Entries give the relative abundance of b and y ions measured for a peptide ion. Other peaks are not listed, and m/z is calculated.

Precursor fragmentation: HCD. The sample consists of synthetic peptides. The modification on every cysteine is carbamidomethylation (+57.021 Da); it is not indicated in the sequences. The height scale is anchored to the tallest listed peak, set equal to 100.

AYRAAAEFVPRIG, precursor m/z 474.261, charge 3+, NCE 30
442.28=100 "y4+"
733.36=41 "b7+"
880.43=29 "b8+"
688.41=16 "y6+"
541.35=15 "y5+"
604.32=13 "b6+"
221.64=10 "y4++"
533.28=4 "b5+"
367.19=3 "b7++"
345.22=2 "y3+"
391.21=2 "b3+"
462.25=2 "b4+"
817.46=2 "y7+"
189.12=1 "y2+"
271.18=1 "y5++"
440.72=1 "b8++"
593.84=1 "y11++"

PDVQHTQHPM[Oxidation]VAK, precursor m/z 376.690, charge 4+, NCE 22
281.16=100 "y5++"
469.57=36 "y12+++"
472.22=29 "b8++"
464.24=19 "y8++"
561.31=18 "y5+"
315.15=16 "b8+++"
431.22=13 "y11+++"
147.11=8 "y1+"
396.51=8 "b10+++"
806.38=8 "b7+"
213.09=4 "b2+"
429.54=4 "b11+++"
594.27=4 "b10++"
289.14=3 "b5++"
317.22=3 "y3+"
532.77=3 "y9++"
596.80=3 "y10++"
218.15=2 "y2+"
312.16=2 "b3+"

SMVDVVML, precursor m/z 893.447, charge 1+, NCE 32
433.18=100 "b4+"
532.24=70 "b5+"
219.08=52 "b2+"
318.15=25 "b3+"
631.31=17 "b6+"
263.14=11 "y2+"
362.21=2 "y3+"